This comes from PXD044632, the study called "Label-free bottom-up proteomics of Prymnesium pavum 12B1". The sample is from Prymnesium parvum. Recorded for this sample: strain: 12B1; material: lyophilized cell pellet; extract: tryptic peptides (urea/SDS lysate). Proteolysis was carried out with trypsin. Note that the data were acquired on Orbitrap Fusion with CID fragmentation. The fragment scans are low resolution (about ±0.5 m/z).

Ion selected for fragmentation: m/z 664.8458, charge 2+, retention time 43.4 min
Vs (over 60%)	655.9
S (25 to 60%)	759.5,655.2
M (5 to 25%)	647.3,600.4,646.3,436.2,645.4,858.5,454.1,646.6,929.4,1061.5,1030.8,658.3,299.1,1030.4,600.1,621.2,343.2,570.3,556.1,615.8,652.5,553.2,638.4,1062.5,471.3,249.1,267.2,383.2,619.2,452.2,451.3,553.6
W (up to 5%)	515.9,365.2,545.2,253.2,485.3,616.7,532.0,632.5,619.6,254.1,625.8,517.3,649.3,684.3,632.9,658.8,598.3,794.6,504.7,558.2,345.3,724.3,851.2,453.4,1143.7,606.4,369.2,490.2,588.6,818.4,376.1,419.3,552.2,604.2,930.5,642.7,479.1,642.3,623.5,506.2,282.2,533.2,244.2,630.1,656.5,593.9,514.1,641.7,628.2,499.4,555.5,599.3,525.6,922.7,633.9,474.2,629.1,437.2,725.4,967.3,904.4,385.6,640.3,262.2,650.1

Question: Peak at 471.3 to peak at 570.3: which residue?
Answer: The match is valine (V): gap 99.0, residue mass 99.1.

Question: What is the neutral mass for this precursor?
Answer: Applying (m/z − 1.00728) × 2 yields 1327.677 Da.

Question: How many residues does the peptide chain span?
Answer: 13 residues in total.

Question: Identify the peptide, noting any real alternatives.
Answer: QGITAVNGNEVAR - 0.99

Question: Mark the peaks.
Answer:
  282.2 b3-NH3
  299.1 b3
  345.3 y3
  383.2 b4-NH3
  454.1 b5-NH3
  471.3 b5
  474.2 y4
  570.3 b6
  645.4 y6
  655.9 prec-H2O++
  684.3 b7
  724.3 b8-NH3
  759.5 y7
  858.5 y8
  929.4 y9
  930.5 y9 M+1
  1030.8 y10

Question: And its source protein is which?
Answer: mitogen-activated protein kinase kinase (AB1Y20_016634, A0AB34IB97), residues 47 to 59.

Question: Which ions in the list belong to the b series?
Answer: b3, b5, b6 and b7.